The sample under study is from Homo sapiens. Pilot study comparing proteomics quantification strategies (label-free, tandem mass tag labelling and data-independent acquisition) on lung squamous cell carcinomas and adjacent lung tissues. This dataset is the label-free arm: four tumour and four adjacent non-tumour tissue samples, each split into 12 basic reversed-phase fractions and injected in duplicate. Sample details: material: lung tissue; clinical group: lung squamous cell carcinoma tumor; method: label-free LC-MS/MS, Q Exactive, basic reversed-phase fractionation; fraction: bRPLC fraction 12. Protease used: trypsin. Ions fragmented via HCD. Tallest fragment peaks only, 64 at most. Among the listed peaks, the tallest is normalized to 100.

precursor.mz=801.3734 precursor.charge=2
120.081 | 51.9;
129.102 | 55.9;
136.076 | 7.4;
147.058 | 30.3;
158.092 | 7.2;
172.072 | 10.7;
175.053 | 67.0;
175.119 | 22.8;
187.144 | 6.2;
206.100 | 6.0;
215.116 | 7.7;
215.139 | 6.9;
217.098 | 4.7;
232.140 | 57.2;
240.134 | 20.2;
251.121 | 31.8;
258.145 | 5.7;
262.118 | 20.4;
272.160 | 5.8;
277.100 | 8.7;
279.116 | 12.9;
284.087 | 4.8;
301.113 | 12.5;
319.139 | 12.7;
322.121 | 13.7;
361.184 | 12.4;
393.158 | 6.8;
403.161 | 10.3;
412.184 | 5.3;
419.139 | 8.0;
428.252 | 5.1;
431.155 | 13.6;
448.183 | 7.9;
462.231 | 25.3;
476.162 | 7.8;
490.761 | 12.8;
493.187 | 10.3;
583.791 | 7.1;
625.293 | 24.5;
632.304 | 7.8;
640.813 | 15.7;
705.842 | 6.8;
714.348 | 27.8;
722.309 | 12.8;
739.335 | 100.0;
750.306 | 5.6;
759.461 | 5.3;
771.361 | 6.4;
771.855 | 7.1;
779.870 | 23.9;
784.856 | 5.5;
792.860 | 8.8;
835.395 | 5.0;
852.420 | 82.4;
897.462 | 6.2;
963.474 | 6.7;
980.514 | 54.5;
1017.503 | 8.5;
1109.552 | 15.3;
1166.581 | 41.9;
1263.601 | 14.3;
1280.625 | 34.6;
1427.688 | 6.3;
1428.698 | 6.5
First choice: [Carbamyl]-MFNGEKINYTEGR (0.99)
Modified residues: carbamylation on the N-terminus | Molecular formula: C68H104N20O23S | Calculated monoisotopic mass: 1600.7304 Da | Mass error: +1.2 ppm | Cleavages seen: 12 of 12 | Organism: Homo sapiens | Measured neutral mass: 1600.732 Da
Peak labels:
120.081 | 51.9 (imm(F));
129.102 | 55.9 (unknown);
136.076 | 7.4 (imm(Y));
147.058 | 30.3 (a_1);
158.092 | 7.2 (y_1-NH3);
172.072 | 10.7 (int(NG));
175.053 | 67.0 (b_1);
175.119 | 22.8 (y_1);
187.144 | 6.2 (unknown);
206.100 | 6.0 (unknown);
215.116 | 7.7 (y_2-NH3);
215.139 | 6.9 (unknown);
217.098 | 4.7 (unknown);
232.140 | 57.2 (y_2);
240.134 | 20.2 (int(EK-H2O));
251.121 | 31.8 (unknown);
258.145 | 5.7 (int(EK));
262.118 | 20.4 (int(FN));
272.160 | 5.8 (unknown);
277.100 | 8.7 (unknown);
279.116 | 12.9 (unknown);
284.087 | 4.8 (unknown);
301.113 | 12.5 (int(NGE));
319.139 | 12.7 (int(FNG));
322.121 | 13.7 (b_2);
361.184 | 12.4 (y_3);
393.158 | 6.8 (unknown);
403.161 | 10.3 (unknown);
412.184 | 5.3 (unknown);
419.139 | 8.0 (b_3-NH3);
428.252 | 5.1 (int(GEKI));
431.155 | 13.6 (unknown);
448.183 | 7.9 (int(FNGE));
462.231 | 25.3 (y_4);
476.162 | 7.8 (b_4-NH3);
490.761 | 12.8 (y_8(2+));
493.187 | 10.3 (b_4);
583.791 | 7.1 (y_10(2+));
625.293 | 24.5 (y_5);
632.304 | 7.8 (y_11-NH3(2+));
640.813 | 15.7 (y_11(2+));
705.842 | 6.8 (y_12-NH3(2+));
714.348 | 27.8 (y_12(2+));
722.309 | 12.8 (y_6-NH3);
739.335 | 100.0 (y_6);
750.306 | 5.6 (unknown);
759.461 | 5.3 (unknown);
771.361 | 6.4 (unknown);
771.855 | 7.1 (unknown);
779.870 | 23.9 (unknown);
784.856 | 5.5 (unknown);
792.860 | 8.8 (precursor-NH3(2+));
835.395 | 5.0 (y_7-NH3);
852.420 | 82.4 (y_7);
897.462 | 6.2 (unknown);
963.474 | 6.7 (unknown);
980.514 | 54.5 (y_8);
1017.503 | 8.5 (unknown);
1109.552 | 15.3 (y_9);
1166.581 | 41.9 (y_10);
1263.601 | 14.3 (y_11-NH3);
1280.625 | 34.6 (y_11);
1427.688 | 6.3 (y_12);
1428.698 | 6.5 (y_12 iso1)